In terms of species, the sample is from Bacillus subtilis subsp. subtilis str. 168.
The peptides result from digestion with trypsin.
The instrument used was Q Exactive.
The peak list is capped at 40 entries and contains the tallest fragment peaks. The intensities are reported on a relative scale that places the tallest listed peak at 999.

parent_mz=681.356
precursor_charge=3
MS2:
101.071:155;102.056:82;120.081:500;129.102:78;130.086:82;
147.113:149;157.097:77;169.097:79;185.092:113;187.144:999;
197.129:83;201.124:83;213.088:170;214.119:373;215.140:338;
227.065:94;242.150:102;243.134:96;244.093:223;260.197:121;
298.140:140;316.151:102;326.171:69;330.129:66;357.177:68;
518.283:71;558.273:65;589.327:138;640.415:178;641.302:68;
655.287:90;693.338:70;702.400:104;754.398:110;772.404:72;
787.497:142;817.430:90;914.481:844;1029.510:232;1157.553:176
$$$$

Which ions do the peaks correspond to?
- y1, 147.113
- y2, 260.197
- y4, 518.283
- y6, 702.400
- y7, 817.430
- y8, 914.481
- y9, 1029.510
- b2, 215.140
- b7, 772.404
- y1-H2O, 129.102
- y1-NH3, 130.086
- b2-H2O, 197.129
- b7-H2O, 754.398
- a2, 187.144
- int DP-CO, 185.092
- int SL, 201.124
- int DP, 213.088
- int IQ, 242.150
- int LE, 243.134
- int QD, 244.093
- int LDS-H2O, 298.140
- int LDS, 316.151
- int PDL, 326.171
- int AEE, 330.129
- int IQD, 357.177
- imm Q, 101.071
- imm E, 102.056

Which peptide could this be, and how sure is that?
TILDSLEIQDPDLAEEIK [firm]

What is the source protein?
Flagellar motor switch protein FliG (fliG, P23448), residues 218 to 235.

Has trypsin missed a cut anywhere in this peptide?
No site was missed.

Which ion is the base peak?
What appears at m/z 187.144 is a2, namely the first 2 residues (TI), charge 1+, minus CO.